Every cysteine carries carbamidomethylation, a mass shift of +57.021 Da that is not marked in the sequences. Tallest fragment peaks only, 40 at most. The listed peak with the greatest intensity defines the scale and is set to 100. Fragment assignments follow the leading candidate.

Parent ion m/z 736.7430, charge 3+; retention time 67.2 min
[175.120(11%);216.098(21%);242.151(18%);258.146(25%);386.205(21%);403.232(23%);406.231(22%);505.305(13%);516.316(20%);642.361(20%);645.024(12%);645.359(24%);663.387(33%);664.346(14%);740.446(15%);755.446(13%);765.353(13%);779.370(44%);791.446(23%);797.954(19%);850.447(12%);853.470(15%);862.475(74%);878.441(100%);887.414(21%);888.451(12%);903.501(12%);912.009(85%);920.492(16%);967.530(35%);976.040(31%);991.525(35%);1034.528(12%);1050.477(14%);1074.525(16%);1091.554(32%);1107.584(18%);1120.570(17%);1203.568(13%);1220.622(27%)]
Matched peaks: b3+ (258.146), b4+ (386.205), y4+ (406.231), y5+ (505.305), y6+ (642.361), y13++ (740.446), y7+ (755.446), y14++ (797.954), y15-H2O++ (853.470), y15++ (862.475), y16-NH3++ (903.501), y16++ (912.009), y17-NH3++ (967.530), y17++ (976.040)
Suggested sequence: SGLQVEDLDRLNIIHVTGTK
Probability correct: 0.90
Other candidates: nothing close
Elemental formula: C95H162N28O32
Precursor error: +7.3 ppm
Backbone bonds with an ion: 9 of 19
Source protein: Folylpolyglutamate synthase, mitochondrial (FPGS, Q05932)
Position in protein: 86-105
Neutral mass: 2207.207 Da
Likely also present: LGEHNIDVLEGNEQFINAAK [z=3] - y4+ (403.232), y5+ (516.316), y6+ (663.387), b6+ (664.346), b7+ (779.370), y7+ (791.446), b8+ (878.441), y8+ (920.492), b9+ (991.525), y9+ (1034.528), y10+ (1091.554), b10+ (1120.570)

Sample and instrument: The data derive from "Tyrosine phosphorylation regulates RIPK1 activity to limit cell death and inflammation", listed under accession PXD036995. The sample under study is from Homo sapiens. Conditions of this sample: strain: HEK293T; material: cells; genotype: overexpression of Flag-tagged human RIPK1; treatment: anti-Flag pull-down of Flag-RIPK1; extract: anti-Flag immunoprecipitate, in-gel tryptic digest. Digestion: trypsin. Spectra were acquired by HCD fragmentation; the instrument was Orbitrap Fusion.